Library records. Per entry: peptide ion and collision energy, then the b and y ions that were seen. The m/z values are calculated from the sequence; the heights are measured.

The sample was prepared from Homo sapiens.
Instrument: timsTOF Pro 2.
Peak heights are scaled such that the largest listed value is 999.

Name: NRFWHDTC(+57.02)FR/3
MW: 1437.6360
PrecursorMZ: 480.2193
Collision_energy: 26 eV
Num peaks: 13
271.151 324 b2
371.183 999 b5²⁺
418.179 570 y6²⁺
418.220 350 b3
428.696 237 b6²⁺
482.218 324 y3
511.219 368 y7²⁺
583.266 780 y4
604.299 622 b4
662.804 368 y9²⁺
698.293 990 y5
835.352 579 y6
957.433 237 b7

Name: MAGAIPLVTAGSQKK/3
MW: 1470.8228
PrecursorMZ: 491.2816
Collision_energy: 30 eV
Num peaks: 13
260.106 431 b3
360.206 550 y7²⁺
409.740 641 y8²⁺
444.228 247 b5
466.282 358 y9²⁺
490.298 229 y4
541.280 431 b6
547.320 431 y5
618.357 999 y6
719.405 697 y7
818.473 192 y8
931.557 275 y9
1028.610 211 y10

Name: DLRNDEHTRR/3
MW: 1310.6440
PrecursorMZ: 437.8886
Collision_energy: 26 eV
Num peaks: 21
175.119 146 y1
285.167 407 y4²⁺
307.648 75 b5²⁺
331.220 115 y2
349.688 999 y5²⁺
372.170 63 b6²⁺
385.219 154 b3
407.202 151 y6²⁺
432.268 221 y3
440.699 115 b7²⁺
464.223 456 y7²⁺
499.262 667 b4
542.274 86 y8²⁺
569.273 128 b9²⁺
569.327 123 y4
614.289 954 b5
698.369 35 y5
743.332 324 b6
813.396 149 y6
880.391 78 b7
981.438 40 b8

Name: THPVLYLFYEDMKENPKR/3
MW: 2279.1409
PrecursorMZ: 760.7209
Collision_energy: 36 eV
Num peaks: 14
239.114 333 b2
386.227 999 y6²⁺
400.267 148 y3
514.310 259 y4
643.352 148 y5
711.382 604 b6
728.848 851 y11²⁺
971.535 173 b8
1017.515 370 y8
1021.524 296 y16²⁺
1309.620 136 y10
1378.668 555 b11
1456.689 148 y11
1569.773 321 y12

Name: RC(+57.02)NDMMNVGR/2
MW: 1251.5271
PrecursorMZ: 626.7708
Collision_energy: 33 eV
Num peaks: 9
546.209 999 b4
576.292 517 y5
677.249 169 b5
707.333 364 y6
808.290 567 b6
922.333 245 b7
936.403 119 y8
1021.401 296 b8
1096.433 364 y9

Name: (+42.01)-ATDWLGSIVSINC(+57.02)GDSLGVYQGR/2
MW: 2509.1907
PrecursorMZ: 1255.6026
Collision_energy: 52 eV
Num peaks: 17
360.199 117 y3
516.209 404 b4
523.262 712 y4
622.331 404 y5
629.293 489 b5
679.352 999 y6
686.314 308 b6
773.346 106 b7
886.430 839 b8
985.499 266 b9
1051.517 138 y10
1211.547 117 y11
1325.590 680 y12
1438.674 106 y13
1459.689 457 b13
1525.706 446 y14
1624.775 446 y15

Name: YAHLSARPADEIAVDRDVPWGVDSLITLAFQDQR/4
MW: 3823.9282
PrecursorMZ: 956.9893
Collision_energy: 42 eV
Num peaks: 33
303.178 455 y2
372.167 96 b3
382.688 324 y6²⁺
418.204 269 y3
439.230 847 y7²⁺
485.251 76 b4
489.754 282 y8²⁺
541.773 179 b10²⁺
546.263 344 y4
546.296 214 y9²⁺
572.283 83 b5
662.836 76 b12²⁺
693.331 999 y5
698.354 220 b13²⁺
764.369 765 y6
805.402 324 b15²⁺
874.952 241 y15²⁺
877.453 455 y7
940.966 193 b17²⁺
967.511 76 b9
978.500 551 y8
990.500 572 b18²⁺
1091.584 158 y9
1132.066 96 b20²⁺
1160.577 420 b21²⁺
1204.668 248 y10
1210.111 489 b22²⁺
1311.141 434 b24²⁺
1367.683 407 b25²⁺
1406.727 358 y12
1424.225 262 b26²⁺
1566.809 90 b29²⁺
1609.797 200 b15

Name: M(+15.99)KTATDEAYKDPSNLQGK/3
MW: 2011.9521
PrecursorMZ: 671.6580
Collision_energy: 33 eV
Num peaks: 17
276.138 904 b2
372.206 488 y7²⁺
377.185 583 b3
445.277 143 y4
493.767 345 y9²⁺
610.817 666 y11²⁺
635.785 119 b11²⁺
646.352 511 y6
675.338 119 y12²⁺
743.405 999 y7
818.894 583 y15²⁺
858.432 666 y8
864.377 392 b8
869.418 297 y16²⁺
986.527 119 y9
1149.590 309 y10
1220.627 250 y11

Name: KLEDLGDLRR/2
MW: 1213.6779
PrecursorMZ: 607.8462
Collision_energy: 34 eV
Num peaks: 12
331.220 385 y2
371.229 655 b3
444.304 90 y3
486.256 82 b4
559.331 483 y4
599.340 639 b5
616.353 221 y5
729.437 328 y6
771.388 401 b7
973.506 999 y8
1040.573 180 b9
1086.590 180 y9

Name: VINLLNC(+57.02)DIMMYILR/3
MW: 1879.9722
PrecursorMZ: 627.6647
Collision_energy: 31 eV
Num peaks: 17
288.203 999 y2
327.203 787 b3
401.287 232 y3
413.719 282 y6²⁺
440.287 717 b4
553.371 404 b5
564.350 504 y4
667.414 131 b6
695.391 616 y5
826.431 535 y6
827.444 111 b7
939.515 293 y7
942.471 212 b8
1054.542 222 y8
1055.555 293 b9
1214.573 555 y9
1328.616 394 y10

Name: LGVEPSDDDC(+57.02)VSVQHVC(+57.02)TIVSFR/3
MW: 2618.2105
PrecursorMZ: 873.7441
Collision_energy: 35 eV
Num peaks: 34
270.181 596 b3
399.224 953 b4
409.219 50 y3
496.277 46 b5
508.288 307 y4
559.792 522 y9²⁺
583.309 96 b6
621.372 46 y5
623.822 229 y10²⁺
673.356 289 y11²⁺
698.336 105 b7
716.872 266 y12²⁺
722.420 110 y6
766.406 73 y13²⁺
813.362 50 b8
846.421 128 y14²⁺
869.391 174 b16²⁺
882.450 321 y7
903.935 92 y15²⁺
949.406 119 b17²⁺
961.448 238 y16²⁺
981.519 128 y8
1018.962 142 y17²⁺
1062.478 55 y18²⁺
1088.420 202 b10
1111.004 999 y19²⁺
1118.578 55 y9
1175.526 280 y20²⁺
1187.489 105 b11
1225.060 151 y21²⁺
1246.636 46 y10
1253.570 46 y22²⁺
1373.589 96 b13
1432.737 174 y12

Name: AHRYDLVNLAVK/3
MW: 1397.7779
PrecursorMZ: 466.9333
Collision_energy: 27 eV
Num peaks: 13
322.151 95 b5²⁺
378.693 999 b6²⁺
428.227 400 b7²⁺
430.302 571 y4
485.249 961 b8²⁺
541.791 247 b9²⁺
544.345 590 y5
643.295 780 b5
643.414 580 y6
664.378 238 y11²⁺
756.379 314 b6
855.447 219 b7
969.490 447 b8

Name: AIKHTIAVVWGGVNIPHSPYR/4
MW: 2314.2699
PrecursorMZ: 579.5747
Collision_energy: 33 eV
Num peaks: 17
368.229 575 b7²⁺
435.235 222 y3
522.267 626 y4
541.791 242 y9²⁺
551.330 898 b5
598.812 888 y11²⁺
617.359 232 b12²⁺
659.326 252 y5
664.414 525 b6
735.451 394 b7
756.379 999 y6
834.520 222 b8
869.463 212 y7
933.588 424 b9
983.506 262 y8
1119.667 111 b10
1196.617 282 y11

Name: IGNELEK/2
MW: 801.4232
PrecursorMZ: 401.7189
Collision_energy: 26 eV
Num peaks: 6
276.155 315 y2
389.239 379 y3
414.198 126 b4
518.282 547 y4
632.325 999 y5
689.346 389 y6